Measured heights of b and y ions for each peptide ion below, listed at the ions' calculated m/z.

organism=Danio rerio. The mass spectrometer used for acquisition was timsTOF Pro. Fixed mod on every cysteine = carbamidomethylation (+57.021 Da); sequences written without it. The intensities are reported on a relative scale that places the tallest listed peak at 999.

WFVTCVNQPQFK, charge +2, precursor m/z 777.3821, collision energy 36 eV
```
294.181 <320> <y2>
334.155 <414> <b2>
422.240 <86> <y3>
433.223 <297> <b3>
519.293 <999> <y4>
534.271 <211> <b4>
647.351 <453> <y5>
694.302 <195> <b5>
761.394 <539> <y6>
793.370 <297> <b6>
860.462 <156> <y7>
907.413 <86> <b7>
1020.493 <304> <y8>
1035.472 <226> <b8>
1121.541 <297> <y9>
1220.609 <70> <y10>
```

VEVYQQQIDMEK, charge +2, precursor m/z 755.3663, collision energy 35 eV
```
229.118 <210> <b2>
276.155 <736> <y2>
328.187 <789> <b3>
407.196 <614> <y3>
491.250 <350> <b4>
522.223 <894> <y4>
619.309 <158> <b5>
747.367 <386> <b6>
763.365 <315> <y6>
875.426 <158> <b7>
891.424 <999> <y7>
1019.483 <736> <y8>
1182.546 <561> <y9>
1281.614 <421> <y10>
```

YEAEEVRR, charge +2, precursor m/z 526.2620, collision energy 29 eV
```
293.113 <999> <b2>
331.220 <430> <y2>
364.150 <529> <b3>
430.288 <270> <y3>
493.193 <629> <b4>
559.331 <549> <y4>
622.235 <90> <b5>
688.374 <699> <y5>
721.304 <599> <b6>
759.411 <859> <y6>
877.405 <410> <b7>
888.453 <100> <y7>
```

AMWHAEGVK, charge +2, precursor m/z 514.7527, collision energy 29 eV
```
303.203 <396> <y3>
432.245 <336> <y4>
503.282 <999> <y5>
526.223 <475> <b4>
597.260 <198> <b5>
640.341 <772> <y6>
726.303 <356> <b6>
783.324 <218> <b7>
826.421 <228> <y7>
882.393 <317> <b8>
957.461 <356> <y8>
```

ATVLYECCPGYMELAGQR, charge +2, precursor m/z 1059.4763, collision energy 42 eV
```
360.199 <566> <y3>
385.245 <549> <b4>
431.236 <516> <y4>
544.320 <999> <y5>
548.308 <533> <b5>
673.363 <166> <y6>
677.350 <366> <b6>
804.403 <333> <y7>
967.467 <666> <y8>
1121.541 <516> <y10>
1151.486 <616> <b10>
1445.590 <649> <b12>
```

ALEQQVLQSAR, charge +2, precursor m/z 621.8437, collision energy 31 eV
```
314.171 <137> <b3>
333.188 <616> <y3>
442.230 <417> <b4>
461.247 <379> <y4>
570.288 <208> <b5>
574.331 <999> <y5>
669.357 <279> <b6>
673.399 <365> <y6>
782.441 <47> <b7>
801.458 <459> <y7>
910.499 <43> <b8>
929.516 <227> <y8>
1058.559 <275> <y9>
```

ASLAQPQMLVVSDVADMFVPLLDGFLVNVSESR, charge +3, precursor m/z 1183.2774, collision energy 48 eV
```
343.198 <863> <b4>
471.256 <102> <b5>
478.226 <125> <y4>
691.337 <102> <y6>
773.417 <999> <y14^2>
903.489 <284> <y8>
940.492 <114> <b9>
1222.606 <216> <y11>
1335.690 <261> <y12>
1539.288 <443> <y28^2>
```